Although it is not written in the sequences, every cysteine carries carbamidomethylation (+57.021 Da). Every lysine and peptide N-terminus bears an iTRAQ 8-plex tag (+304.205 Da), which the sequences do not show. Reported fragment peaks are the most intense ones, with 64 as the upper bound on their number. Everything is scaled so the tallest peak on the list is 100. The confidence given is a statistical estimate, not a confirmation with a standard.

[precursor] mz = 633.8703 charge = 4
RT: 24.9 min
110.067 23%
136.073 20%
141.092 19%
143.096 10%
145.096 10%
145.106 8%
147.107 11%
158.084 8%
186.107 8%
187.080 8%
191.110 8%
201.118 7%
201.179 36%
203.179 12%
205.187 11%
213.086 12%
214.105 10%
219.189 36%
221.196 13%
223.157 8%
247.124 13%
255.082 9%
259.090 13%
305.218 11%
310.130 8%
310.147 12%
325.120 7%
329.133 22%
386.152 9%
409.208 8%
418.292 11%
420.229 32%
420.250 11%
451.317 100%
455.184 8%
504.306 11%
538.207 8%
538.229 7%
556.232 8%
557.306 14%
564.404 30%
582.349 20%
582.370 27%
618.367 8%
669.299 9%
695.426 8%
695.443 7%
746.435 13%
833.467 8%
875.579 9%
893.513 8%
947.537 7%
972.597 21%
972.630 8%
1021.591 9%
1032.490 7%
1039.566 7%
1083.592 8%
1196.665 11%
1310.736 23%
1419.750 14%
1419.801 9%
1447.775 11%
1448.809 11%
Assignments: y1 +K (451.317), y2 +L (564.404), y6 (972.597), b2 +DH (557.306), b6 (1083.592), b7 +L (1196.665), b8 +N (1310.736), b9 +H (1447.775), internal PPDV (409.208), Imm-Y (136.073)
ID: DHIYLHLNHLPPDVLK [99%]
Monoisotopic mass: 2531.4474 Da; Matched intensity: 28%; Backbone bonds with an ion: 8 of 15

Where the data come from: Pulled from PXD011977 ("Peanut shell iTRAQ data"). The sample comes from Arachis hypogaea. The enzyme used for digestion was trypsin. Note that the instrument was TripleTOF 5600.